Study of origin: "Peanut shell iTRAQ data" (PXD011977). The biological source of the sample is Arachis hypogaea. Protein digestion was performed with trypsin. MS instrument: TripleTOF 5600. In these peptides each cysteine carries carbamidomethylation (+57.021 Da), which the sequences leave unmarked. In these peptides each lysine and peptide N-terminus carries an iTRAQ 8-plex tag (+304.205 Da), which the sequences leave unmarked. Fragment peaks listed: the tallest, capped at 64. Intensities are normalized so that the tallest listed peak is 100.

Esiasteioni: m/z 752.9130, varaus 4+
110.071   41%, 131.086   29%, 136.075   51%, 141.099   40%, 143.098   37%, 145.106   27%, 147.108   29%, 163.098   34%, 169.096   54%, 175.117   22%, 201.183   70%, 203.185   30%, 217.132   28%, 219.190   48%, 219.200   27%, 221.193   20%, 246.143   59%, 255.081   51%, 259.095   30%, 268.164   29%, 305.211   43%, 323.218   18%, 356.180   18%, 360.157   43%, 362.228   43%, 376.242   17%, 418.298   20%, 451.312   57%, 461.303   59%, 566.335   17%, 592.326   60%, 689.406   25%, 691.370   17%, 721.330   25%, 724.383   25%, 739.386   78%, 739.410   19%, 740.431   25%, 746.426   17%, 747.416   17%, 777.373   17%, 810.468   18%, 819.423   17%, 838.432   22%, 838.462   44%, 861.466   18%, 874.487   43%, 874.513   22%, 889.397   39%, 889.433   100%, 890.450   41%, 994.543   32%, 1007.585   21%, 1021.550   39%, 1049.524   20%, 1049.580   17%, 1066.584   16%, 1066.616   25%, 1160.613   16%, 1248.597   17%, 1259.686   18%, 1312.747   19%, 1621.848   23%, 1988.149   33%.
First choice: GVLDGAGFPAVVTAHFVPVEGQQRPR [90%]
Theoretical neutral mass: 3007.6299 Da
Precursor error: -2.3 ppm
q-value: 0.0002
Observed mass: 3007.623 Da
Annotated peaks: 175.12 (y1), 1066.58 (y9), 1621.85 (y14), 994.54 (y18^2+), 1160.61 (y22^2+), 362.23 (b1), 461.30 (b2), 689.41 (b4), 746.43 (b5), 874.49 (b7), 1021.55 (b8), 724.38 (y6-NH3), 1049.52 (y9-NH3), 110.07 (imm(H)), 305.21 (whole tag)